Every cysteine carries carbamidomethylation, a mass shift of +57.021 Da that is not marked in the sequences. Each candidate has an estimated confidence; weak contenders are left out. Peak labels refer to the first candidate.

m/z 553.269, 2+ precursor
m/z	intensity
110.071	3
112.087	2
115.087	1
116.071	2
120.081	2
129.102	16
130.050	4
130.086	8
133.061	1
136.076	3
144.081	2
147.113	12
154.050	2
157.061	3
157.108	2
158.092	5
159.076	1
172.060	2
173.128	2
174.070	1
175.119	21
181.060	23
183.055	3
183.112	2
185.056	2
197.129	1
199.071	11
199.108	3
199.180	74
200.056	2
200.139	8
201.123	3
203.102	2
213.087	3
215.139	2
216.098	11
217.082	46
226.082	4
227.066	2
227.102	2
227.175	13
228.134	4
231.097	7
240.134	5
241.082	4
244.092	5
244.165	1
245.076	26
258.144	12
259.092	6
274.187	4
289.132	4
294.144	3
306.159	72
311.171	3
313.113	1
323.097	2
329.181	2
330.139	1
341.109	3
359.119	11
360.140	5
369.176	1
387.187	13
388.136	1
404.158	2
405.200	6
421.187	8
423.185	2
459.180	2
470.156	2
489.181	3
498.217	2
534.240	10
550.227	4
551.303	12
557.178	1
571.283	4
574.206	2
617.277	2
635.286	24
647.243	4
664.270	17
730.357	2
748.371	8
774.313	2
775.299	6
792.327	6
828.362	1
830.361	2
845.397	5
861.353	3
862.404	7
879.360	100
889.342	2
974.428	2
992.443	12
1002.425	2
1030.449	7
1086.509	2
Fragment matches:
175.119  y1 +R
306.159  y2 +M
421.187  y3 +D
550.227  y4 +E
664.270  y5 +N
792.327  y6 +Q
879.360  y7 +S
992.443  y8 +I
227.175  b2 +II
157.108  y1-H2O
158.092  y1-NH3
289.132  y2-NH3
404.158  y3-NH3
647.243  y5-NH3
774.313  y6-H2O
775.299  y6-NH3
861.353  y7-H2O
974.428  y8-H2O
199.180  a2
173.128  internal-IS-CO
183.112  internal-IS-H2O
201.123  internal-IS
216.098  internal-SQ
217.082  internal-ED-CO
226.082  internal-NE-H2O
227.066  internal-ED-H2O
244.092  internal-NE
245.076  internal-ED
311.171  internal-ISQ-H2O
329.181  internal-ISQ
330.139  internal-SQN
341.109  internal-NED-H2O
359.119  internal-NED
459.180  internal-SQNE
112.087  imm(R-NH3)
Sequence: IISQNEDMR
ID confidence: 99%
Runners-up: none
Mods: none
Calculated mass: 1104.5234 Da
Backbone bonds with an ion: 8 of 8
Neutral mass: 1104.523 Da
Order not shown by the fragments: none

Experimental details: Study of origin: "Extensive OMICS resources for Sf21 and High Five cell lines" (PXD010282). Species in the dataset: Spodoptera frugiperda and Trichoplusia ni. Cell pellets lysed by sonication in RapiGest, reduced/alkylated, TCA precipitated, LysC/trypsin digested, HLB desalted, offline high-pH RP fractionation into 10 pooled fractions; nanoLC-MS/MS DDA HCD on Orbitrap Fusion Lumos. Proteolysis was carried out with trypsin. Note that fragments of known charge are reported as if singly charged.